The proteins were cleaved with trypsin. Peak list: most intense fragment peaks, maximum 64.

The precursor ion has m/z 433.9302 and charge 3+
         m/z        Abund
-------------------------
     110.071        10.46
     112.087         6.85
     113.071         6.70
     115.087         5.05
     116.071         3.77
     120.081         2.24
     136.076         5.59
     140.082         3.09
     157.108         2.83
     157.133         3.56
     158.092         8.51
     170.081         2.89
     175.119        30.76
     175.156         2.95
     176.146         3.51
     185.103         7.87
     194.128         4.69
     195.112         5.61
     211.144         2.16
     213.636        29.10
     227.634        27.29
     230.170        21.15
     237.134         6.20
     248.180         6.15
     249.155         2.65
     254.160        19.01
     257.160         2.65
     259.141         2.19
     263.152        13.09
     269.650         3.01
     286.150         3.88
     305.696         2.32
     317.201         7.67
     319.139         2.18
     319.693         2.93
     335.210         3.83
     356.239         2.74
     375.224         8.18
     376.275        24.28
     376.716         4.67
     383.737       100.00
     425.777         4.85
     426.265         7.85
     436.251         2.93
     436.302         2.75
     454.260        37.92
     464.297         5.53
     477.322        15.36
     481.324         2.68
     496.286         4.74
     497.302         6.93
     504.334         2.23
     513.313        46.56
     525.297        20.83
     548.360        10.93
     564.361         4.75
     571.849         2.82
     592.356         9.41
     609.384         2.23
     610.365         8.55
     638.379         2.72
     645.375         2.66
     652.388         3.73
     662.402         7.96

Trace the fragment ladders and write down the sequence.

From precursor m/z 433.9302 and charge 3+, the neutral mass comes to 1298.769 Da.

The y-ion series, read from the C-terminus, with a start of 19.018 (water plus a proton):
y1 376.275: +357.257 = K(+229.16)
y2 477.322: +101.047 = T
y3 548.360: +71.038 = A
y4 662.402: +114.042 = N
End of the y ladder to MH+: 637.37 = a stretch of undetermined residues

The b ions, taken from the N-terminus, build up from a proton (1.007):
b1 317.201: +316.194 = S with the terminal +229.16
b2 454.260: +137.059 = H
b3 525.297: +71.037 = A
b4 638.379: +113.082 = L/I

Match = (tmt)-SHALNATK(tmt), mass (calc.) = 1298.771 Da. The steps do not tell L from I, so the letters chosen there are not shown by the ladders.

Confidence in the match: secure
Peak labels: imm. H = 110.071 | b2++ = 227.634 | intact tag = 230.170 | b3++ = 263.152 | b1 = 317.201 | b4++ = 319.693 | y1 = 376.275 | b5++ = 376.716 | a2 = 426.265 | b2-H2O = 436.251 | b2 = 454.260 | y2 = 477.322 | a3 = 497.302 | b3 = 525.297 | y3 = 548.360 | b4 = 638.379 | y4-NH3 = 645.375 | y4 = 662.402